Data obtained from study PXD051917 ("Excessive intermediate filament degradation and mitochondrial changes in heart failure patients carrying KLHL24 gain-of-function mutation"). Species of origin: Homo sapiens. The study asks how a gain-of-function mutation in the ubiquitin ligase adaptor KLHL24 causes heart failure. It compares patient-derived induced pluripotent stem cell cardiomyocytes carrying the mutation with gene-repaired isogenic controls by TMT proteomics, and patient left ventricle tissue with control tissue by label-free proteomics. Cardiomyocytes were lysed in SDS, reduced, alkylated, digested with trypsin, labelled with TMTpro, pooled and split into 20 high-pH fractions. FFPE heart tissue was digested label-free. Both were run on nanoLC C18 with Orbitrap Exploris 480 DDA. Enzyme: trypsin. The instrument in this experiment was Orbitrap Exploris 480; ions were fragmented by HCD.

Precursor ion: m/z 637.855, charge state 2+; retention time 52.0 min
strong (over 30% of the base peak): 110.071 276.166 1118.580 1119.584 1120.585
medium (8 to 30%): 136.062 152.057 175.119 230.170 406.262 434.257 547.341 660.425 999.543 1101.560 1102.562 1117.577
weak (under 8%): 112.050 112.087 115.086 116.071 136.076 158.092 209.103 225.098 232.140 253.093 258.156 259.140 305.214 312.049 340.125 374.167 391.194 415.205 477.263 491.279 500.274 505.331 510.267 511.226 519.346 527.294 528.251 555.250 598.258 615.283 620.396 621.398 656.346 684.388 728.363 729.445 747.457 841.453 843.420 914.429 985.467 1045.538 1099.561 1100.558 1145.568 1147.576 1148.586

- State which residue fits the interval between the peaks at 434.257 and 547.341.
  That is a gap of 113.084, so it matches leucine or isoleucine (L/I) (residue mass 113.084).

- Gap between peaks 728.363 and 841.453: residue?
  Measured gap 113.090 versus residue mass 113.084: a match to leucine or isoleucine (L/I).

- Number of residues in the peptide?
  The peptide is 8 residues long.

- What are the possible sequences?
  [+304.2071]-EIISHDTR
Conf.: confident, 99%

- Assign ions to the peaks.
  110.071 (immonium H) | 112.087 (immonium R-NH3) | 158.092 (y1-NH3+) | 175.119 (y1+) | 225.098 (internal-SH) | 253.093 (internal-HD) | 258.156 (y2-H2O+) | 259.140 (y2-NH3+) | 276.166 (y2+) | 305.214 (intact tag) | 340.125 (internal-SHD) | 374.167 (y3-NH3+) | 391.194 (y3+) | 406.262 (a1+) | 434.257 (b1+) | 500.274 (b6++) | 511.226 (y4-NH3+) | 519.346 (a2+) | 528.251 (y4+) | 547.341 (b2+) | 598.258 (y5-NH3+) | 615.283 (y5+) | 660.425 (b3+) | 728.363 (y6+) | 729.445 (b4-H2O+) | 747.457 (b4+) | 841.453 (y7+) | 999.543 (b6+)

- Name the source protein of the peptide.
  NADH-cytochrome b5 reductase 3 (CYB5R3, P00387), residues 51 to 58.

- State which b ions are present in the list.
  b1, b2, b3, b4 and b6.

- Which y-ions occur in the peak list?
  y1, y2, y3, y4, y5, y6 and y7.

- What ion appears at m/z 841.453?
  Ion: y7+. m/z: 841.453. Corresponds to the last 7 residues (IISHDTR), charge 1+.